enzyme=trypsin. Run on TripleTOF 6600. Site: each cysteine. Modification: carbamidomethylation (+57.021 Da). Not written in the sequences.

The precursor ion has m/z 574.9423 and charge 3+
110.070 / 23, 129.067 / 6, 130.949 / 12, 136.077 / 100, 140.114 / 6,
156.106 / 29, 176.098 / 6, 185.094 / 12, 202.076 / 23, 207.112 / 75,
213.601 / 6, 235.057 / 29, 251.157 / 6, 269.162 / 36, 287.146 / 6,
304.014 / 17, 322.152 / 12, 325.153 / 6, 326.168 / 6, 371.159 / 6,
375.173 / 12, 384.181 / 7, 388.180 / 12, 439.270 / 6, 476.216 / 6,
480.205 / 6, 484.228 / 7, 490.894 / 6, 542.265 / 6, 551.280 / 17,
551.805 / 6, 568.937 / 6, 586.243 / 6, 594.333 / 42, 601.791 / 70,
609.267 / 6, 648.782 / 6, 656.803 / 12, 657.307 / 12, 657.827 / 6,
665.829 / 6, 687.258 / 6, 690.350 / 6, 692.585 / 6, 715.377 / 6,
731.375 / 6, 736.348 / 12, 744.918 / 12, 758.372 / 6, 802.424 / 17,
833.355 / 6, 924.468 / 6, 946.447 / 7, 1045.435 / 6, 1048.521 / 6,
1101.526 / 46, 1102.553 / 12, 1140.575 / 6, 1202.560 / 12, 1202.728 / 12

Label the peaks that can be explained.
269.162 is y2 +IH, 384.181 is y3 +D, 594.333 is y5 +PI, 731.375 is y6 +H, 802.424 is y7 +A, 1101.526 is y10 +PSD, 551.280 is y10(2+), 1202.560 is y11 +T, 601.791 is y11(2+), 665.829 is y12(2+) +Q, 322.152 is b3 +AYS, 542.265 is y10-H2O(2+), 656.803 is y12-H2O(2+), 657.307 is y12-NH3(2+), 736.348 is y14-NH3(2+), 375.173 is b4-H2O, 207.112 is a2, 568.937 is precursor-H2O(3+), 185.094 is internal-PS, 326.168 is internal-PID, 371.159 is internal-PSDA, 388.180 is internal-SAQT, 110.070 is immonium H, 136.077 is immonium Y

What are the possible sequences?
AYSAQTPSDAHPIDIH (prob. 99%)